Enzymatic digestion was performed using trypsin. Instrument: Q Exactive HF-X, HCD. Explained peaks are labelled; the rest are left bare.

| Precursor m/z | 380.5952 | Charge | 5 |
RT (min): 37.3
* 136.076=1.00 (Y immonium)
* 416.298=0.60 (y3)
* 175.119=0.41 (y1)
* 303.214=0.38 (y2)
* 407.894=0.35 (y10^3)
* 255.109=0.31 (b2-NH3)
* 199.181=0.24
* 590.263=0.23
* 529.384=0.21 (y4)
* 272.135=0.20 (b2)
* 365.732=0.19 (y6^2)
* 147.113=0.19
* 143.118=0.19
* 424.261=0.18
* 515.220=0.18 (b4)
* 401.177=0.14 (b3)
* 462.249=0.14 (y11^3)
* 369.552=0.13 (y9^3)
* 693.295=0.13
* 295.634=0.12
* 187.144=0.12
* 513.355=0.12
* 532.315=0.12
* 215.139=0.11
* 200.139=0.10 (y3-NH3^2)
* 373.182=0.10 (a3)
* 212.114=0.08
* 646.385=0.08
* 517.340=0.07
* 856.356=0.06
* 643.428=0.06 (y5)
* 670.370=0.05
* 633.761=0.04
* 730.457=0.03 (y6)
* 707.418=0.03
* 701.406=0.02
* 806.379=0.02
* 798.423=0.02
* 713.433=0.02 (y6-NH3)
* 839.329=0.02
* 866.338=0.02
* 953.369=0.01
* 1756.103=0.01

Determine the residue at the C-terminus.
It is arginine (R).

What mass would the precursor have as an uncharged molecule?
1897.940 Da, the result of (m/z minus 1.00728) times 5.

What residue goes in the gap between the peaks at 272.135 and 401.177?
The residue mass of glutamate (E) is 129.043, which matches the gap of 129.042.

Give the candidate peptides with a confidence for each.
DRENYDRGYSNLLKR
Confidence: very high

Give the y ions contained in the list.
y1, y2, y3, y4, y5, y6, y9, y10 and y11.

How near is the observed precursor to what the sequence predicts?
The deviation from the calculated m/z of 380.5952 is +0.1 ppm.

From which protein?
Probable ATP-dependent RNA helicase DDX5 (Ddx5, Q61656), residues 510 to 524.